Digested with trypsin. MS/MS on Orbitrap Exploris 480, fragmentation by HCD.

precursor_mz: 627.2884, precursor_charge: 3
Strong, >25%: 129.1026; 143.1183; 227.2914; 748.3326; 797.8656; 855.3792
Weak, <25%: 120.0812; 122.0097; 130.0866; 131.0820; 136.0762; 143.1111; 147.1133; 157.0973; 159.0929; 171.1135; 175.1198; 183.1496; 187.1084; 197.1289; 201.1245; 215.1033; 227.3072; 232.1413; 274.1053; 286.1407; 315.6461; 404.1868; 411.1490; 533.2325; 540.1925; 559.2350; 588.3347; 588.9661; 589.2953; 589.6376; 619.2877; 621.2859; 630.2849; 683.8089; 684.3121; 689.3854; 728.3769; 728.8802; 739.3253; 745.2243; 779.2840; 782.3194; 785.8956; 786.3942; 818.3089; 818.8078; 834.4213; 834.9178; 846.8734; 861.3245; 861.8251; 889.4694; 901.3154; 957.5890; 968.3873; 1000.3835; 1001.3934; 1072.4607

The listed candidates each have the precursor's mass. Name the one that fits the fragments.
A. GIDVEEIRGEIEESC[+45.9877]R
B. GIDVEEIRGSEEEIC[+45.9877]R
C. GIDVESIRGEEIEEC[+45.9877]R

A fits best. For the b and y ions, the match counts are 12 for A, 9 for B and 7 for C.

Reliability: very high
What each peak is:
143.1183 → a2
171.1135 → b2
175.1198 → y1
187.1084 → int. DV-28
215.1033 → int. DV
286.1407 → b3
411.1490 → y3
540.1925 → y4
619.2877 → y10^2+
621.2859 → precursor-18^3+
683.8089 → y11^2+
684.3121 → y11^2+ isotope
739.3253 → y12-18^2+
748.3326 → y12^2+
782.3194 → y6
797.8656 → y13^2+
846.8734 → y14-17^2+
855.3792 → y14^2+
968.3873 → y8